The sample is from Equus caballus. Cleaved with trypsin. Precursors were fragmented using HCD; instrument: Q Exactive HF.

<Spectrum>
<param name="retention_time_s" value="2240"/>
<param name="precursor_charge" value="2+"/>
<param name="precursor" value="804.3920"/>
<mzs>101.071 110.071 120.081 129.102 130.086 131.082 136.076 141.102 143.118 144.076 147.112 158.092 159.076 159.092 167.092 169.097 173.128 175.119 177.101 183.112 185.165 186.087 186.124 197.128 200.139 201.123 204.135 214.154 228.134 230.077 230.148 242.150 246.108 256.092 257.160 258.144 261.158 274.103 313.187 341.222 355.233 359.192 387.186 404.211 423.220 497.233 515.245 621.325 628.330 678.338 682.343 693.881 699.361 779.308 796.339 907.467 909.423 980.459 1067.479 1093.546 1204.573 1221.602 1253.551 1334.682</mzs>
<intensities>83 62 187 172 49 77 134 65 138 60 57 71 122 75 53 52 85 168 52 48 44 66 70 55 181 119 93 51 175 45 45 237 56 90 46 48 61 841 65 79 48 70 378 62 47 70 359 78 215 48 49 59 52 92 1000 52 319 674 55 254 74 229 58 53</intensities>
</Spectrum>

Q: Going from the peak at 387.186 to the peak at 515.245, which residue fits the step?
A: Subtraction gives 128.059, which matches the residue mass of glutamine (Q) (128.059).

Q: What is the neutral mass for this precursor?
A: It is 1606.769 Da, since (m/z − 1.00728) × 2 gives that value.

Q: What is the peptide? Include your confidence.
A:
- (+57.02)-TDIQIALPSGC(+57.02)YGR (fairly high)

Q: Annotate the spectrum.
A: y7 at 796.34, b2 at 274.10, y9 at 980.46, b3 at 387.19, b4 at 515.25, y8 at 909.42, y10 at 1093.55, internal-IQ at 242.15, y11 at 1221.60, b5 at 628.33, y1 at 175.12, imm Y at 136.08, b1 at 159.08, y7-NH3 at 779.31, b2-H2O at 256.09, imm Q at 101.07, a1 at 131.08, y11-NH3 at 1204.57, y1-NH3 at 158.09, b4-H2O at 497.23, a3 at 359.19, internal-QIA at 313.19, a2 at 246.11, y12 at 1334.68, b6 at 699.36, internal-IQ-CO at 214.15, b6-NH3 at 682.34, internal-IQI at 355.23

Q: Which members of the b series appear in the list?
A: b1, b2, b3, b4, b5 and b6.

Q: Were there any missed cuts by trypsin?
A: The peptide contains none.